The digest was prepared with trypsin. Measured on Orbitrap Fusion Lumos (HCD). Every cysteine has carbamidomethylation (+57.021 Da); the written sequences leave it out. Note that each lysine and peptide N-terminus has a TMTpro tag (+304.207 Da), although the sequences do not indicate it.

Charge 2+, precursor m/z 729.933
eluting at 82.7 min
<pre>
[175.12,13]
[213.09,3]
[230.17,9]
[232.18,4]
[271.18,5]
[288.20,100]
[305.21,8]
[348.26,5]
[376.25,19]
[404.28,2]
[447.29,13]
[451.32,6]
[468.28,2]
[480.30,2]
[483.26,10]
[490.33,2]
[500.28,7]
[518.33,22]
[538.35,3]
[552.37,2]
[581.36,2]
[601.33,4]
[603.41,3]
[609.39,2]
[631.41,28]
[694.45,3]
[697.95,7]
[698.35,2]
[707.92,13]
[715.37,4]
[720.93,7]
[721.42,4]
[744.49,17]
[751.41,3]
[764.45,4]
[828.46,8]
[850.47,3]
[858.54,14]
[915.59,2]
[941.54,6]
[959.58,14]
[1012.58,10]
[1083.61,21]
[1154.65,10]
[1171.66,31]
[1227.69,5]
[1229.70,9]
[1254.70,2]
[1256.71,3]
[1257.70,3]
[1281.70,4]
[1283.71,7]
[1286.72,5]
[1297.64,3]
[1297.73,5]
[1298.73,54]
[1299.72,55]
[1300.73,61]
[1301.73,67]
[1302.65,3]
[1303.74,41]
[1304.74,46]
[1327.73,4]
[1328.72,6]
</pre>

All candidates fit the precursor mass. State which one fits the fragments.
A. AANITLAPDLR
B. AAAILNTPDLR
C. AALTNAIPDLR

Which one? B, AAAILNTPDLR. The b and y ions that match come to 9 for A, 17 for B and 9 for C.

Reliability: very high
Explained peaks:
m/z 175.12: y1
m/z 288.20: y2
m/z 500.28: y4
m/z 601.33: y5
m/z 715.37: y6
m/z 828.46: y7
m/z 941.54: y8
m/z 1012.58: y9
m/z 1083.61: y10
m/z 376.25: b1
m/z 447.29: b2
m/z 518.33: b3
m/z 631.41: b4
m/z 744.49: b5
m/z 858.54: b6
m/z 959.58: b7
m/z 1171.66: b9
m/z 271.18: y2-NH3
m/z 483.26: y4-NH3
m/z 698.35: y6-NH3
m/z 348.26: a1
m/z 490.33: a3
m/z 603.41: a4
m/z 720.93: prec-H2O^2+
m/z 721.42: prec-NH3^2+
m/z 213.09: internal-PD
m/z 305.21: cleaved tag